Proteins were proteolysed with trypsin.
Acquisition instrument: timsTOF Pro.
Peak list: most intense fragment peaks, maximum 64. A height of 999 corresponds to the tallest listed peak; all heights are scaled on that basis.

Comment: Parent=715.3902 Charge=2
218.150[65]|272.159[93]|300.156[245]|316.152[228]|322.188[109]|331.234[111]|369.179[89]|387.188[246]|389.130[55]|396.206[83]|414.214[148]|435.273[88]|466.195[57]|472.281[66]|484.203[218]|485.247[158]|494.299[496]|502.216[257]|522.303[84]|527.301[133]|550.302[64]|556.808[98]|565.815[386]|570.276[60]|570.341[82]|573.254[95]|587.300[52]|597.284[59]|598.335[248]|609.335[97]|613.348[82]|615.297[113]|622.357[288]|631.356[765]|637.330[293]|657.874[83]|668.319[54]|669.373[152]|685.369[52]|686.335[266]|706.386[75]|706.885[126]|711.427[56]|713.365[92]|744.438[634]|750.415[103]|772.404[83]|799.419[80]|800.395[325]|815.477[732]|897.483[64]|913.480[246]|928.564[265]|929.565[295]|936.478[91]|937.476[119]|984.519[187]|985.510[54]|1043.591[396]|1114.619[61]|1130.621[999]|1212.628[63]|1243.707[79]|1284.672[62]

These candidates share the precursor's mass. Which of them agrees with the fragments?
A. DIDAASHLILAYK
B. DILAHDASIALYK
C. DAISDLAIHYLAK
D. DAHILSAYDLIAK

Choice C (DAISDLAIHYLAK).

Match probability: 99%
Fragment assignments: y2 +AK (218.15), y3 +L (331.23), y4 +Y (494.30), y5 +H (631.36), y6 +I (744.44), y7 +A (815.48), y8 +L (928.56), y9 +D (1043.59), y9++ (522.30), y10 +S (1130.62), y10++ (565.82), y11 +I (1243.71), y11++ (622.36), y12++ +A (657.87), b3 +DAI (300.16), b4 +S (387.19), b5 +D (502.22), b6 +L (615.30), b7 +A (686.34), b8 +I (799.42), b9 +H (936.48), b11 +YL (1212.63), y10-H2O++ (556.81), y11-H2O++ (613.35), b4-H2O (369.18), b5-H2O (484.20), b6-H2O (597.28), b7-H2O (668.32), a3 (272.16), a6 (587.30), p-H2O++ (706.39), ISD internal (316.15), AIH internal (322.19), IHY internal (414.21), LAIH internal (435.27), AIHY internal (485.25), IHYL internal (527.30), p-H2O++ isotope (706.89), y8 isotope (929.57)